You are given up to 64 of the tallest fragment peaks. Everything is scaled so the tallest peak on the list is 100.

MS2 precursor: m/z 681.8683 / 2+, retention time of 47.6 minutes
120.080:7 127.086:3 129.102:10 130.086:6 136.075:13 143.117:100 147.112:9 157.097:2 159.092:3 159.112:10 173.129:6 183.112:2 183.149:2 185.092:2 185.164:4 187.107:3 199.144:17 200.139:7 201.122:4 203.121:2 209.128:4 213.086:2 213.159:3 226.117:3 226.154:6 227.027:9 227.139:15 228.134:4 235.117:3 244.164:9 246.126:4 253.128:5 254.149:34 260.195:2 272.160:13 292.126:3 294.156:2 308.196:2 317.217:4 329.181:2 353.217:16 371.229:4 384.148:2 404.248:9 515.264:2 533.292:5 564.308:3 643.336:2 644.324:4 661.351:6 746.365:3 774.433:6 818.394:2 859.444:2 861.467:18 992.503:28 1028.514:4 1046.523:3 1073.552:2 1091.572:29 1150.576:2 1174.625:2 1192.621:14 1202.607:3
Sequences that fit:
  (cam)-LTVMSLQESGLK - moderate
Precursor neutral mass: 1361.722 Da
Fragment annotation: {"y1-H2O": 129.102, "y1-NH3": 130.086, "a1": 143.117, "y1": 147.112, "int TV-CO": 173.129, "int TV-H2O": 183.112, "int TV": 201.122, "a2": 244.164, "b2-H2O": 254.149, "y2": 260.195, "b2": 272.160, "y3": 317.217, "int SLQ": 329.181, "b3-H2O": 353.217, "b3": 371.229, "y4": 404.248, "y5": 533.292, "y6-H2O": 643.336, "y6-NH3": 644.324, "y6": 661.351, "y7": 774.433, "y8": 861.467, "y9": 992.503, "b9-H2O": 1028.514, "b9": 1046.523, "y10-H2O": 1073.552, "y10": 1091.572, "y11": 1192.621}

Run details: Sample source (organism): Homo sapiens. The sample was digested using trypsin. Spectra were acquired by HCD fragmentation; the instrument was Orbitrap Exploris 480.